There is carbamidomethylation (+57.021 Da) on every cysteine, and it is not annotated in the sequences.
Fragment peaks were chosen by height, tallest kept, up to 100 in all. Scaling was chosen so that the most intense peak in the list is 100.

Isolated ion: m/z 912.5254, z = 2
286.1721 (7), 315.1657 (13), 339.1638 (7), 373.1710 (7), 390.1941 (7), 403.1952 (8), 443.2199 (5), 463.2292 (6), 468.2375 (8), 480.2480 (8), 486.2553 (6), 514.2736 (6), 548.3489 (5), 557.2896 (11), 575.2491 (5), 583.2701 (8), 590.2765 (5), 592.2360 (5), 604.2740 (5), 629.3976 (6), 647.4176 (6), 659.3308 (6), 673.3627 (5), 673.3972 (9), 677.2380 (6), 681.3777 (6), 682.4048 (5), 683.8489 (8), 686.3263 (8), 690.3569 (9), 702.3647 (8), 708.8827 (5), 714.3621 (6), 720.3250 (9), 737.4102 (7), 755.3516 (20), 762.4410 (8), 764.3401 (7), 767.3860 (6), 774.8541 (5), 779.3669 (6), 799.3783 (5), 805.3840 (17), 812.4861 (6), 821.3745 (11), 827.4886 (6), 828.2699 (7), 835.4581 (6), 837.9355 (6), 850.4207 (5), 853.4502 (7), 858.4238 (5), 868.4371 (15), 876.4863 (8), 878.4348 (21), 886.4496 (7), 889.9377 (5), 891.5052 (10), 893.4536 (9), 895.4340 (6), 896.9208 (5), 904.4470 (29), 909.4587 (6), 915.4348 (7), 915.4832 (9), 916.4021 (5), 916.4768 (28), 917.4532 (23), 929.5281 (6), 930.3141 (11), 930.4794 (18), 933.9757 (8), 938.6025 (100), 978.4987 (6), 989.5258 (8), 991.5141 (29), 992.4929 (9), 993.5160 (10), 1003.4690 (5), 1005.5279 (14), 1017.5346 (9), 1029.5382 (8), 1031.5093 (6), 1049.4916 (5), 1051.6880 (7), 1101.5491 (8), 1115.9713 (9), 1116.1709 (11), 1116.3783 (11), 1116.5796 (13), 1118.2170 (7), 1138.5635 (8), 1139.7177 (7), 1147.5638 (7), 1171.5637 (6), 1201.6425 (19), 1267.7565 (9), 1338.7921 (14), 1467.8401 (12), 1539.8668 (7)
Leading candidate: TAIAEAESIPVLVEIIR 99%
Mods: none; Molecular formula: C82H142N20O26; Calculated monoisotopic mass: 1823.0404 Da; Precursor mass error: -2.3 ppm
Labelled peaks:
286.1721: b3
468.2375: b5-H2O
486.2553: b5
557.2896: b6
629.3976: y5
686.3263: b7
755.3516: b8-H2O
868.4371: b9-H2O
886.4496: b9
938.6025: y8
1051.6880: y9
1267.7565: y11
1338.7921: y12
1467.8401: y13

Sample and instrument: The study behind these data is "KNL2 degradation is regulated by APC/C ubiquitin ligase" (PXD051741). Origin (species): Arabidopsis thaliana. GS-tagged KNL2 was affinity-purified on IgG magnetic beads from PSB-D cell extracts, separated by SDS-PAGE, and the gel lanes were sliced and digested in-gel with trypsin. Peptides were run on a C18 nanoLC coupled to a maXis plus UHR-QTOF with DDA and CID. Sample details: extract: IgG bead affinity purification, in-gel tryptic digest. Enzymatic digestion was performed using trypsin. Run on maXis.